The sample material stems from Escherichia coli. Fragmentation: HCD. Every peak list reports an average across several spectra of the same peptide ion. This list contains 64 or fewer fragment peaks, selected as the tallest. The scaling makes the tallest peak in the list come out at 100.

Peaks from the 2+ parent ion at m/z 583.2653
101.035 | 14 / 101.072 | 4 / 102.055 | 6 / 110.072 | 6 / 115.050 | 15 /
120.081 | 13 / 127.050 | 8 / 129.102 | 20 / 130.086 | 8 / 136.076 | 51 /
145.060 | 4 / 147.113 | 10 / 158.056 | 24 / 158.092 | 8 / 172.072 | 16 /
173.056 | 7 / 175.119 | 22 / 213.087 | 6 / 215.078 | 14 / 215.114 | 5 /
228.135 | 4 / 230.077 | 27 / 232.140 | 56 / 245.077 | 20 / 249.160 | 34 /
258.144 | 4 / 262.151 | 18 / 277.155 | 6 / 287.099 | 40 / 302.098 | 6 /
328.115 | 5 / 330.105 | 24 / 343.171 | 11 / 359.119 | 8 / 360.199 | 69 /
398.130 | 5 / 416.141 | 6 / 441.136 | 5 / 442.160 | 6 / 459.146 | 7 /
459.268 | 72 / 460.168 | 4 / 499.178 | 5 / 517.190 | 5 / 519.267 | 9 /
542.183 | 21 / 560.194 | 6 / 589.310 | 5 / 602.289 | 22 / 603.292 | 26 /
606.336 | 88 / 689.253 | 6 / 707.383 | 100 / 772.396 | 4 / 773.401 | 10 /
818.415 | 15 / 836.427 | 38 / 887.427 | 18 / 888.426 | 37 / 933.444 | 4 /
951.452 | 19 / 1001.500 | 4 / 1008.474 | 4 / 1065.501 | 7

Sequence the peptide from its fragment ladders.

Precursor neutral mass is 1164.516 Da (m/z 583.2653, charge state 2+).

y ions read from the C-terminal end; the starting point is water plus a proton (19.018):
y1 175.119: +156.101 = R
y2 232.140: +57.021 = G
y3 360.199: +128.059 = Q
y4 459.268: +99.069 = V
y5 606.336: +147.068 = F
y6 707.383: +101.047 = T
y7 836.427: +129.044 = E
y8 951.452: +115.025 = D
y9 1008.474: +57.022 = G
y10 1065.501: +57.027 = G
How far from the last y ion to MH+? 100.02 = G with the terminal +43.01

Start at 1.007 (a proton) and follow the b series from the N-terminus:
b1 101.035: +100.028 = G with the terminal +43.01
b2 158.056: +57.021 = G
b3 215.078: +57.022 = G
b4 330.105: +115.027 = D
b5 459.146: +129.041 = E
b6 560.194: +101.048 = T

The matched sequence, (carb)-GGGDETFVQGR, has a theoretical mass of 1164.516 Da.

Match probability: 99%
Annotation: 101.035 b1, 101.072 Imm-Q, 102.055 Imm-E, 115.050 int GG, 120.081 Imm-F, 145.060 int GD-CO, 158.056 b2, 158.092 y1-NH3, 173.056 int GD, 175.119 y1, 215.078 b3, 215.114 y2-NH3, 228.135 int VQ, 230.077 int GGD, 232.140 y2, 245.077 int DE, 302.098 int GDE, 330.105 b4, 343.171 y3-NH3, 359.119 int GGDE, 360.199 y3, 441.136 b5-H2O, 459.146 b5, 459.268 y4, 542.183 b6-H2O, 560.194 b6, 589.310 y5-NH3, 606.336 y5, 689.253 b7-H2O, 707.383 y6, 818.415 y7-H2O, 836.427 y7, 933.444 y8-H2O, 951.452 y8, 1008.474 y9, 1065.501 y10